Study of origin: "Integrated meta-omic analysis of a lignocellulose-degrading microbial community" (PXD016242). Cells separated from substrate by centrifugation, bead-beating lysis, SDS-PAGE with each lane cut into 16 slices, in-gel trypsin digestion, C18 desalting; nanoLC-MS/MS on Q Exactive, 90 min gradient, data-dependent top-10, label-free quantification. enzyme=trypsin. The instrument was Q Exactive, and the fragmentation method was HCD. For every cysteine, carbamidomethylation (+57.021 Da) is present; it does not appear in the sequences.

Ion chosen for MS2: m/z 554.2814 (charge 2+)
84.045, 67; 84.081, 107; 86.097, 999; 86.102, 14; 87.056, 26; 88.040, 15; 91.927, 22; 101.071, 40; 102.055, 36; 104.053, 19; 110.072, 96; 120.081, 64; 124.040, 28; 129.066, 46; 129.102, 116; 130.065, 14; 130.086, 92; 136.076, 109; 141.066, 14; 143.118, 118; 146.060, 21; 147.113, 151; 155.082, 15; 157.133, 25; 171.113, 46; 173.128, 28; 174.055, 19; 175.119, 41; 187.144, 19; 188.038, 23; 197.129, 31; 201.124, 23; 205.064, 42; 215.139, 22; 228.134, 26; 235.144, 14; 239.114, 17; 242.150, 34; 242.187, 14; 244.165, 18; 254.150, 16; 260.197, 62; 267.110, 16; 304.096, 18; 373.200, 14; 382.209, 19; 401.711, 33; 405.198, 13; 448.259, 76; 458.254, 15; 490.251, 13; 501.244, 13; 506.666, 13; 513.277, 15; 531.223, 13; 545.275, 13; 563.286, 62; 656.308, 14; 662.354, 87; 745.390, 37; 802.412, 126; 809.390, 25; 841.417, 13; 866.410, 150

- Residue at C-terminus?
  K (lysine).

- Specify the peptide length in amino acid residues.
  Peptide length = 11 residues.

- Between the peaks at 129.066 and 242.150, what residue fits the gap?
  The spacing comes out at 113.084. That corresponds to leucine or isoleucine (L/I), residue mass 113.084.

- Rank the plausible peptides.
  AGLGM[Oxidation]VDGMLK
Confidence in the match: secure
Competing matches: -

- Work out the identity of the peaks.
  84.081 is imm(K-NH3) | 86.097 is imm(L/I) | 88.040 is imm(D) | 101.071 is a2 | 104.053 is imm(M) | 129.066 is b2 | 129.102 is y1-H2O | 130.086 is y1-NH3 | 143.118 is int(GL-CO) | 147.113 is y1 | 171.113 is int(GL) | 205.064 is int(GM[Oxidation]) | 228.134 is int(GLG) | 242.150 is b3 | 242.187 is y2-H2O | 260.197 is y2 | 304.096 is int(DGM) | 373.200 is y7-CH4SO²⁺ | 382.209 is b5-CH4SO | 405.198 is y7²⁺ | 448.259 is y4 | 458.254 is y9-CH4SO²⁺ | 490.251 is y9²⁺ | 545.275 is b6 | 563.286 is y5 | 662.354 is y6 | 745.390 is y7-CH4SO | 802.412 is y8-CH4SO | 809.390 is y7 | 866.410 is y8